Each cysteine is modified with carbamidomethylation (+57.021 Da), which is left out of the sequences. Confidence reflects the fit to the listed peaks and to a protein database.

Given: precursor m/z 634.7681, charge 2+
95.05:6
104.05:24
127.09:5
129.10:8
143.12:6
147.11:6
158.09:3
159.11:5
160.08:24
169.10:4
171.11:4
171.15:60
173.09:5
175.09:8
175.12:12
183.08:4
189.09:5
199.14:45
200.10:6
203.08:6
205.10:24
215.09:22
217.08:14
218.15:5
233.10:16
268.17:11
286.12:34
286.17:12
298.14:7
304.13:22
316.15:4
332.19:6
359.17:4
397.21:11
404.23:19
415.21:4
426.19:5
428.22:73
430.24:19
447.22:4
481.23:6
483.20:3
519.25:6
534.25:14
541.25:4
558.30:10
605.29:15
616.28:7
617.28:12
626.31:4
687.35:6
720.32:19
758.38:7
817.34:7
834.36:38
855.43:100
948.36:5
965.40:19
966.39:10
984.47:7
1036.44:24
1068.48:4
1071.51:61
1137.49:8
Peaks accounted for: 147.11 [y1 +K], 218.15 [y2 +A], 332.19 [y3 +N], 447.22 [y4 +D], 534.25 [y5 +S], 605.29 [y6 +A], 720.32 [y7 +N(+0.98)], 834.36 [y8 +N], 965.40 [y9 +M], 483.20 [y9^2], 1036.44 [y10 +A], 1137.49 [y11 +T], 233.10 [b2 +MT], 304.13 [b3 +A], 129.10 [y1-H2O], 817.34 [y8-NH3], 215.09 [b2-H2O], 286.12 [b3-H2O], 205.10 [a2], 104.05 [immonium M]
Peptide call: MTAMNN(+0.98)ASDNAK [0.98]
Modified residues: deamidation on N6
Calculated mass: 1267.5173 Da
Cleavages seen: 11 of 11
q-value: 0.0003

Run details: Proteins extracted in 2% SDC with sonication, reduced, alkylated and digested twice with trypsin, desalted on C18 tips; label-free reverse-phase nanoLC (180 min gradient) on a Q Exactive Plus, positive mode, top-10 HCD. Sample conditions: organism: Synechococcus; treatment: cyanophage infection. The sample was digested using trypsin. Precursor fragmentation: HCD.